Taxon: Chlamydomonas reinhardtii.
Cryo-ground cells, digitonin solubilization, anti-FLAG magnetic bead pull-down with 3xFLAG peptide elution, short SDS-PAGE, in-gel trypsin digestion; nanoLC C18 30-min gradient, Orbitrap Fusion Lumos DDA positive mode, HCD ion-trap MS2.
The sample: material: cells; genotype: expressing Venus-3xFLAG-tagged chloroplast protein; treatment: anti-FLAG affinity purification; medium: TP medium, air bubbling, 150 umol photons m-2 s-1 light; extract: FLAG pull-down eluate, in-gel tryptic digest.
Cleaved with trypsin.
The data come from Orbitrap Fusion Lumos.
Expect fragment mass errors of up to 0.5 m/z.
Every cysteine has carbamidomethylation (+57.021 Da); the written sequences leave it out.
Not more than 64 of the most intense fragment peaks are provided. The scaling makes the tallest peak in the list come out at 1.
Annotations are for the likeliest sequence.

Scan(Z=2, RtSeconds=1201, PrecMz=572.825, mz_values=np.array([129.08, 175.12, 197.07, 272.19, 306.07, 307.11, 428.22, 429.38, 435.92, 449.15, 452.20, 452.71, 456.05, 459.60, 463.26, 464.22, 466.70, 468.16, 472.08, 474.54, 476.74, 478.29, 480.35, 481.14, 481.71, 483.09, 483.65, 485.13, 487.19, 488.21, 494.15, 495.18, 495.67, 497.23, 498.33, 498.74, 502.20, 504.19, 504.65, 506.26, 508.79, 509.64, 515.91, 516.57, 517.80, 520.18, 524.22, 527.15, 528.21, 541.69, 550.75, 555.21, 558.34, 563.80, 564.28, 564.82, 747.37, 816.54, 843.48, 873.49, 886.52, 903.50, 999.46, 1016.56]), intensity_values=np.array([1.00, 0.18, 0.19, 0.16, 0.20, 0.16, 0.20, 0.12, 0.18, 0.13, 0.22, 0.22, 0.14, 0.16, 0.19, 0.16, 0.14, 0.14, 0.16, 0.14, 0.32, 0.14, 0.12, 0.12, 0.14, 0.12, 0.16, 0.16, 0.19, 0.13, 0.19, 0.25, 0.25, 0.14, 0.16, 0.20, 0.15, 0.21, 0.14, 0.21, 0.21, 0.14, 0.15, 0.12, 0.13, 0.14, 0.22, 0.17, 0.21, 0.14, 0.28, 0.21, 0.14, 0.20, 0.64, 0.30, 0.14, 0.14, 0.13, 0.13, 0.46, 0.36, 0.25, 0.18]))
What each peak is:
ion	m/z
y1	175.12
y2	272.19
y3	428.22
y7	816.54
y8	903.50
y8 2+	452.20
y9	1016.56
y9 2+	508.79
b5	487.19
b8	873.49
y9-NH3	999.46
precursor-H2O 2+	563.80
Putative peptide: KLSGTTERPR
Certainty: 99%
Calculated monoisotopic mass: 1143.6360 Da | Matched intensity: 19% | Bond coverage: 7 of 9 | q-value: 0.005 | Source protein: Large ribosomal subunit protein uL18c (CHLRE_01g052100v5, A8HNJ8) | Location: 44-53 | Stretches of unproven order: G4-T5, T6-E7